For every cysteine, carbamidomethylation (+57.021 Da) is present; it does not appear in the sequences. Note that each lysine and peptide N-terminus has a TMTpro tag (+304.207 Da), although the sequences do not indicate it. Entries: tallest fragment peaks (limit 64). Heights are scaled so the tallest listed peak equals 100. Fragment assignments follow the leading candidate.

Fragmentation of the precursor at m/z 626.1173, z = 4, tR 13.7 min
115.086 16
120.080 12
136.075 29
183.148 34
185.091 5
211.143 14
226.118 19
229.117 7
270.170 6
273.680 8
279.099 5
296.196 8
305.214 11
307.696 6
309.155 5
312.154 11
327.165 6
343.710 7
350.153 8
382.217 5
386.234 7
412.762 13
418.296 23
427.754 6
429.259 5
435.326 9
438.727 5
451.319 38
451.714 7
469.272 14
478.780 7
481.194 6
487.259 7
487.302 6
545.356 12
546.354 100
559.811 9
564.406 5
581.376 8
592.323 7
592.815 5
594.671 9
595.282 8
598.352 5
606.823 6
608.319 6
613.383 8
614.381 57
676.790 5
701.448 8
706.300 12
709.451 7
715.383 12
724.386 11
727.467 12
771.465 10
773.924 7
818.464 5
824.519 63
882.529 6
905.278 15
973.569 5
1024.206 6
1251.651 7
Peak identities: 451.319 y1 +K | 614.381 y2 +Y | 307.696 y2++ | 727.467 y3 +I | 824.519 y4 +P | 412.762 y4++ | 418.296 b1 +L | 546.354 b2 +Q | 771.465 b4 +PQ | 973.569 b6 +TT | 1251.651 b8 +YD | 709.451 y3-H2O | 183.148 int. LP-CO | 211.143 int. LP | 226.118 int. QP | 229.117 int. DI | 279.099 int. YD | 309.155 int. PQT-H2O | 327.165 int. PQT | 481.194 int. TTYD | 706.300 int. PQTTYD | 136.075 immonium Y | 305.214 whole tag
Peptide: LQPQTTYDITVLPIYK
Est. probability: 0.99
Next best: none found
Matched intensity: 60%; Backbone bonds with an ion: 9 of 15; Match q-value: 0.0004; Protein: Collagen alpha-1(XII) chain (COL12A1, Q99715); Taxon: Homo sapiens

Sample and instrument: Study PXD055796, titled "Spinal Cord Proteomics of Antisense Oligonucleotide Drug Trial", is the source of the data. The origin of the sample is Homo sapiens. Sample details: run type: fraction series; material: spinal cord tissue; extract: high-pH reversed-phase peptide fraction; fraction: 23. Digestion of the proteins employed trypsin. The instrument in this experiment was Orbitrap Astral; ions were fragmented by HCD.